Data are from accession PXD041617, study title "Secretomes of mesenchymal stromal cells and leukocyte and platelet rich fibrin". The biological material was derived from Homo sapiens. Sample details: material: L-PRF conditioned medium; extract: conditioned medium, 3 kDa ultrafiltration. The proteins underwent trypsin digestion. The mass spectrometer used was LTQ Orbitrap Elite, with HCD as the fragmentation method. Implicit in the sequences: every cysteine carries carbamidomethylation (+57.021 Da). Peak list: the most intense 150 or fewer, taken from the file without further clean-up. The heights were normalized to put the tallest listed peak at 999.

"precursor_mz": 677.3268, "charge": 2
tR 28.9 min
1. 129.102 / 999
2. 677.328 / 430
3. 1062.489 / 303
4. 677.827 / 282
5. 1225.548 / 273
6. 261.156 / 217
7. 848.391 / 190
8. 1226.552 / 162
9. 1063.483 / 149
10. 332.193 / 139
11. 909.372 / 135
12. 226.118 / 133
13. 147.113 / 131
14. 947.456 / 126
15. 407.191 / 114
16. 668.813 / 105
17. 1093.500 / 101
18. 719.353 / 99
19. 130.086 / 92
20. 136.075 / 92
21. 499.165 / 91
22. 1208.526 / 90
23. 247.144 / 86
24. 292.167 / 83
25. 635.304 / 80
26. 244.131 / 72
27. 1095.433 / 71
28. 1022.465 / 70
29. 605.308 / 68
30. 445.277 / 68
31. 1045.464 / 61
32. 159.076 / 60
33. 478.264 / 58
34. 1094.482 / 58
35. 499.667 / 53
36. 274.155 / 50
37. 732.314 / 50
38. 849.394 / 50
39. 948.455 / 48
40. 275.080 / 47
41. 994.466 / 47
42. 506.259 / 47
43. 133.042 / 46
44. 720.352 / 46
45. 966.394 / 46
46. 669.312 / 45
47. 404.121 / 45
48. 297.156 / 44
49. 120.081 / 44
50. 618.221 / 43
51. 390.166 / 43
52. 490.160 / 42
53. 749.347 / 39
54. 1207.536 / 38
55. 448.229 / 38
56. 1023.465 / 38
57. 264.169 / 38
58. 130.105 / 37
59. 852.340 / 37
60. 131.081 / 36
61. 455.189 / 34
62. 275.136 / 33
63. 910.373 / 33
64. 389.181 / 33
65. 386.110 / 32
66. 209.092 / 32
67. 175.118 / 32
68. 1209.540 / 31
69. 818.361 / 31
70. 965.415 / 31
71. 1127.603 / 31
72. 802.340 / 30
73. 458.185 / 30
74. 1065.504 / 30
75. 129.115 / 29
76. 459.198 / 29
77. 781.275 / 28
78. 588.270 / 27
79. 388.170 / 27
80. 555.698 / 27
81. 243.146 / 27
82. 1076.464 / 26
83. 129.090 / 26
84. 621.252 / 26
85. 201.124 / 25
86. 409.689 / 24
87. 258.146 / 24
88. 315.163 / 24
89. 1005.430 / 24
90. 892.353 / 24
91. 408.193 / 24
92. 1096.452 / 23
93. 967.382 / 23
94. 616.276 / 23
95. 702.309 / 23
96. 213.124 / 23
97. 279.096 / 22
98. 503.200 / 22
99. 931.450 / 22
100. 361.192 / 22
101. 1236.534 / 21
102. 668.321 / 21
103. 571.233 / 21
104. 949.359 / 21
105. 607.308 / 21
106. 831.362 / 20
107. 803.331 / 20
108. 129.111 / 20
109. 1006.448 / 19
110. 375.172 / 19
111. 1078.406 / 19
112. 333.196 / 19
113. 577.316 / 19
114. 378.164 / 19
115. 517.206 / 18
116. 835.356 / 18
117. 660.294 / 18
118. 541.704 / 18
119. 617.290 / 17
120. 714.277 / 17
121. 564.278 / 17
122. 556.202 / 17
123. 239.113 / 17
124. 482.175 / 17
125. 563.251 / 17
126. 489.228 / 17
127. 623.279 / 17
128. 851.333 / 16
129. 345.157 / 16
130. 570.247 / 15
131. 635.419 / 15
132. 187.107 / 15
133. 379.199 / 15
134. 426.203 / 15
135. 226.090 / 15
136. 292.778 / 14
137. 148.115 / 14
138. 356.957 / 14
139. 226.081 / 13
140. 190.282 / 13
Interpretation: KYDVENCLANK
Assignment confidence: 99%
Formula: C57H92N16O20S
Error: -0.3 ppm
Matched intensity: 76%
Backbone bonds with an ion: 10 of 10
From protein: Alpha-2-macroglobulin (A2M, P01023)
Protein positions: 557-567
Taxon: Homo sapiens
Measured neutral mass: 1352.639 Da
Residues the ladder does not order: none
Explained peaks: y1-H2O (129.102), y1-NH3 (130.086), imm C(cam) (133.042), imm Y (136.075), y1 (147.113), y1+i (148.115), y2-H2O (243.146), y2-NH3 (244.131), y2 (261.156), a2 (264.169), b2-H2O (274.155), int(NC) (275.080), b2-NH3 (275.136), int(YD) (279.096), b2 (292.167), y3-NH3 (315.163), y3 (332.193), y3+i (333.196), int(CLA) (345.157), b6(2+) (375.172), int(YDV) (378.164), a3 (379.199), int(ENC-H2O) (386.110), b3-H2O (389.181), b3-NH3 (390.166), int(ENC) (404.121), b3 (407.191), b3+i (408.193), y4 (445.277), b7(2+) (455.189), int(DVEN) (458.185), int(NCLA) (459.198), a4 (478.264), b4-NH3 (489.228), b4 (506.259), int(ENCL) (517.206), y5-NH3 (588.270), y5 (605.308), a5 (607.308), b5-H2O (617.290), b5 (635.304), precursor-H2O(2+) (668.321), precursor-NH3(2+) (668.813), precursor-NH3(2+)+i (669.312), precursor(2+) (677.328), precursor(2+)+i (677.827), y6 (719.353), y6+i (720.352), b6-NH3 (732.314), b6 (749.347), y7-NH3 (831.362), y7 (848.391), y7+i (849.394), b7-NH3 (892.353), b7 (909.372), b7+i (910.373), y8 (947.456), y8+i (948.455), a8 (994.466), b8-NH3 (1005.430), b8 (1022.465), b8+i (1023.465), y9-NH3 (1045.464), y9 (1062.489), y9+i (1063.483), a9 (1065.504), b9-NH3 (1076.464), b9 (1093.500), b10 (1207.536), y10-NH3 (1208.526), y10-NH3+i (1209.540), y10 (1225.548), y10+i (1226.552)